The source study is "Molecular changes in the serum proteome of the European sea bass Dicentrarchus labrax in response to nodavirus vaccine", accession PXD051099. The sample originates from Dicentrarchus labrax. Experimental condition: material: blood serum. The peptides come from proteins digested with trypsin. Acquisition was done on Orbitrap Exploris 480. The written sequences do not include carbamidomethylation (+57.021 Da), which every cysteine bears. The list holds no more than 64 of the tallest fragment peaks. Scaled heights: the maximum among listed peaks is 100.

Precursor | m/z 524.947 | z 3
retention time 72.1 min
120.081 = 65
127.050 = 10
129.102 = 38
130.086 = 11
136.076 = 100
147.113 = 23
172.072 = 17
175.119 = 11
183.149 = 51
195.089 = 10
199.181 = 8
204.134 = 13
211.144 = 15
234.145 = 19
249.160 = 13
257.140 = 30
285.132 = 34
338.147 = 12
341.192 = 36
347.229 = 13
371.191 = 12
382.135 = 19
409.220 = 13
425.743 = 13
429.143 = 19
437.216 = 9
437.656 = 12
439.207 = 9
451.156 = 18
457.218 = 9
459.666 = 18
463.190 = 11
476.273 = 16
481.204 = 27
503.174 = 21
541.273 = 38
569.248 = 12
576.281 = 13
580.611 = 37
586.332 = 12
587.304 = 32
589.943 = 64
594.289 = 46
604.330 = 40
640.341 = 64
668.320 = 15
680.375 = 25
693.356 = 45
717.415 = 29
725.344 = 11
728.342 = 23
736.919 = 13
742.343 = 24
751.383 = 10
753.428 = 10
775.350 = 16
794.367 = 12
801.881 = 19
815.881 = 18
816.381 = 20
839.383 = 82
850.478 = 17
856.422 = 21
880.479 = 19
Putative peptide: EDHVLVYIQELSK
Est. probability: 99%
Elemental formula: C71H113N17O23
Monoisotopic mass: 1571.8195 Da
Explained intensity: 35%
Bonds covered: 10 of 12
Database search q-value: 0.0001
Protein match: Alpha-2-macroglobulin (LOC127362163, A0A8P4KEH9)
Precursor neutral mass: 1571.819 Da
Ion assignments: 129.102 (y1-H2O), 130.086 (y1-NH3), 136.076 (Y immonium), 147.113 (y1), 234.145 (y2), 347.229 (y3), 371.191 (int IQE), 382.135 (b3), 463.190 (b4-H2O), 476.273 (y4), 481.204 (b4), 576.281 (b5-H2O), 587.304 (y5-NH3), 594.289 (b5), 604.330 (y5), 693.356 (b6), 717.415 (y6), 856.422 (b7), 880.479 (y7)